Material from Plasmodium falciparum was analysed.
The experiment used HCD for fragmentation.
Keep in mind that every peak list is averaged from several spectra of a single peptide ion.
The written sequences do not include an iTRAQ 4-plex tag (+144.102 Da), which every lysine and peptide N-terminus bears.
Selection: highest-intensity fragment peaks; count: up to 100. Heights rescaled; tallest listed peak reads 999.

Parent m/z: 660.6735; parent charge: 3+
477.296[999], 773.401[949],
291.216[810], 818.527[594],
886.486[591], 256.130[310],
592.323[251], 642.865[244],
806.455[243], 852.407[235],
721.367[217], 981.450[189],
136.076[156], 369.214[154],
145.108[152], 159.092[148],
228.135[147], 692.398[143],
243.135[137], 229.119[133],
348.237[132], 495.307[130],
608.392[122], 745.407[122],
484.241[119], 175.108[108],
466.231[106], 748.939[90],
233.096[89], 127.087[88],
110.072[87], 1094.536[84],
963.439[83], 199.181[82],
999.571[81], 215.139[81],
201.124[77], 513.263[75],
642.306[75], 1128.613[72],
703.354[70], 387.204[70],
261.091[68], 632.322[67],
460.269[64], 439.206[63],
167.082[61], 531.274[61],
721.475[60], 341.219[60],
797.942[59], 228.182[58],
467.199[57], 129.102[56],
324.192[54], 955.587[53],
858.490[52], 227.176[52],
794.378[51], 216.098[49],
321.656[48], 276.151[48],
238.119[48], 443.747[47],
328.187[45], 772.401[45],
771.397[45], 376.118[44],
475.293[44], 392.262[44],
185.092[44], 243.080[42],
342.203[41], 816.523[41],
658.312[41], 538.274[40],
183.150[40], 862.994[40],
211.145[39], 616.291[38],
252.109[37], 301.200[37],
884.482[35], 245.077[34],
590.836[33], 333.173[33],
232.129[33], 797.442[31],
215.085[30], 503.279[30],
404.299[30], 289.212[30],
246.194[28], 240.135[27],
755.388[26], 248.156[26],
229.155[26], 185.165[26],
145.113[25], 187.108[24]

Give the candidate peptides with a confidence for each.
  MGPTELLIEMEDWK 0.99

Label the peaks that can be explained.
145.11 → tag ion
159.09 → imm. W
199.18 → internal LL-28
215.14 → internal EL-28
227.18 → internal LL
233.10 → internal EM-28
238.12 → internal GPT-18
243.08 → internal EM-18
243.14 → internal EL
245.08 → internal ED
248.16 → a1
256.13 → internal GPT
261.09 → internal EM
276.15 → b1
291.22 → y1
333.17 → b2
376.12 → internal MED
460.27 → y2-17
477.30 → y2
503.28 → a4
513.26 → b4-18
531.27 → b4
592.32 → y3
642.31 → b5-18
703.35 → y4-18
721.37 → y4
745.41 → a6
755.39 → b6-18
773.40 → b6
852.41 → y5
858.49 → a7
886.49 → b7
963.44 → y6-18
981.45 → y6
999.57 → b8
1094.54 → y7
1128.61 → b9

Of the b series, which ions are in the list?
b1, b2, b4, b6, b7, b8 and b9.

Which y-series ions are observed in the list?
y1, y2, y3, y4, y5, y6 and y7.

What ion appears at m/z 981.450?
m/z 981.450 is assigned as y6, that is, the last 6 residues (EMEDWK), charge 1+.